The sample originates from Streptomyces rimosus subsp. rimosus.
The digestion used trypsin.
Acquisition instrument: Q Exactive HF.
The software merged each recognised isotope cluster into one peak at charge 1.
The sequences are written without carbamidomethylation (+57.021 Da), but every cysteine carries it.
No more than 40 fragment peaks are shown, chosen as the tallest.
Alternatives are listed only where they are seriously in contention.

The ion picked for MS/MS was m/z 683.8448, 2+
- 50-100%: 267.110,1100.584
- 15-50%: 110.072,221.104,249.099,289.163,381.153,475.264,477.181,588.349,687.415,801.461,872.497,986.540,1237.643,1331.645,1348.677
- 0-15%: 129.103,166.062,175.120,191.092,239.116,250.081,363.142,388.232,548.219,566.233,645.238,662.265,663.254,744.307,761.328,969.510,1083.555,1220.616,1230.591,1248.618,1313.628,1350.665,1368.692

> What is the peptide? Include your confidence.
  EHNNANVISVGGR (99%)

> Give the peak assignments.
175.120 (y1), 289.163 (y3), 388.232 (y4), 475.264 (y5), 588.349 (y6), 687.415 (y7), 801.461 (y8), 872.497 (y9), 986.540 (y10), 1100.584 (y11), 1237.643 (y12), 267.110 (b2), 381.153 (b3), 566.233 (b5), 969.510 (y10-NH3), 1083.555 (y11-NH3), 1220.616 (y12-NH3), 249.099 (b2-H2O), 363.142 (b3-H2O), 477.181 (b4-H2O), 548.219 (b5-H2O), 662.265 (b6-H2O), 663.254 (b6-NH3), 761.328 (b7-H2O), 239.116 (a2), 110.072 (imm. H)